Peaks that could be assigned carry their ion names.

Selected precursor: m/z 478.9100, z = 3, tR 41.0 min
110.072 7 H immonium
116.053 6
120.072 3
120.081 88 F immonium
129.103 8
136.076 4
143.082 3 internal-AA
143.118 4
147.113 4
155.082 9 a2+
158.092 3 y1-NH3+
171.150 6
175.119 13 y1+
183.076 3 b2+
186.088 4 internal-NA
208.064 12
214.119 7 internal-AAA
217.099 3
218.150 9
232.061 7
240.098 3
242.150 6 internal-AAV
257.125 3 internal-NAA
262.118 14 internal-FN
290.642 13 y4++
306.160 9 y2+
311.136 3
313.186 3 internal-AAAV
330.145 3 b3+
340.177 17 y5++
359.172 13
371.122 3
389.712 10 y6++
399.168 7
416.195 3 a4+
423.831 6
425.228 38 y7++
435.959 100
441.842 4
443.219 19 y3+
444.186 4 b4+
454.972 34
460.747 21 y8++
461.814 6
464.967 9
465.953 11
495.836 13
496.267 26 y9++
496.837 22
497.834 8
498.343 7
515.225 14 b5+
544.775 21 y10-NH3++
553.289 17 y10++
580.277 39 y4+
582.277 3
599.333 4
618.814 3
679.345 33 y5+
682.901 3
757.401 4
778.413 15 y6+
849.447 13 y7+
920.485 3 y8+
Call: [Gln->pyro-Glu]-QAFNAAAVVHHMR
Chance of being right: 90%
Modifications: cyclisation to pyroglutamate on the N-terminus
Formula: C63H95N21O16S
Calculated monoisotopic mass: 1433.6986 Da
Precursor mass error: +6.6 ppm
Intensity explained: 59%
Cleavages seen: 11 of 12
Taxon: Homo sapiens
Observed mass: 1433.708 Da
Residues whose order the peaks leave open: Q1-A2

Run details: Sample: Homo sapiens. Cleavage enzyme: trypsin. Precursor fragmentation: HCD.